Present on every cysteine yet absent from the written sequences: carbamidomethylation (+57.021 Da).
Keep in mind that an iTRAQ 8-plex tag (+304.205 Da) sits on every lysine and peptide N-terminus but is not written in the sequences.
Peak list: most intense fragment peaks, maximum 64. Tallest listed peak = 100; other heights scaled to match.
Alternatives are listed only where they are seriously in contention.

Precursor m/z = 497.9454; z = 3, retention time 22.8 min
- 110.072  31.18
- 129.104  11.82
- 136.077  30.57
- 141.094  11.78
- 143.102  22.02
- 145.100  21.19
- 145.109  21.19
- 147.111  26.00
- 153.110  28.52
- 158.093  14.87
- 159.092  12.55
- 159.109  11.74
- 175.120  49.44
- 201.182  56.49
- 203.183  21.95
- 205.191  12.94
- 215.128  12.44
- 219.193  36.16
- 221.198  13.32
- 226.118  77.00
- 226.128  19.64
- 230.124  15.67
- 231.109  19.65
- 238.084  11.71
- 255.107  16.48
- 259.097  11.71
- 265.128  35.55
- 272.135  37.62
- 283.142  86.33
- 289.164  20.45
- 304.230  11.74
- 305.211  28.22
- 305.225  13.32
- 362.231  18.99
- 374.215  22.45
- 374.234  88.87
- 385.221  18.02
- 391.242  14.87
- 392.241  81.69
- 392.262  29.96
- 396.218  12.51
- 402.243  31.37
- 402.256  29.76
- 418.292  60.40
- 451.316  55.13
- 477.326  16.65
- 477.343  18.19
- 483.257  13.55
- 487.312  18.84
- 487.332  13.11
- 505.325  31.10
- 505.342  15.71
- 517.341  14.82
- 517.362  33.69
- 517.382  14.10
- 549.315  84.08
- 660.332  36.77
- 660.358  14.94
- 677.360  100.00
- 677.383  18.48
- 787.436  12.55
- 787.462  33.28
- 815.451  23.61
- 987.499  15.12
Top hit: SIGN(-nh3)GVQFLNR
ID confidence: 35%
Other candidates: something unlisted (65%)
Observed mass: 1490.814 Da
Peak assignments: y1 at 175.120 | y2 at 289.164 | y3 at 402.243 | y4 at 549.315 | y5 at 677.383 | y9 at 987.499 | b1 at 392.241 | b2 at 505.325 | b6 at 815.451 | y1-NH3 at 158.093 | y2-NH3 at 272.135 | y3-NH3 at 385.221 | y5-NH3 at 660.358 | b2-H2O at 487.312 | a2 at 477.326 | a6 at 787.462 | tag ion at 305.211

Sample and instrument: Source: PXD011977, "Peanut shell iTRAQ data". Sample origin: Arachis hypogaea. The sample: run type: fraction series; material: shell; extract: high-pH reversed-phase peptide fraction; itraq channels: mixed treatment conditions. Cleaved with trypsin. Measurements were performed with TripleTOF 5600 as the instrument.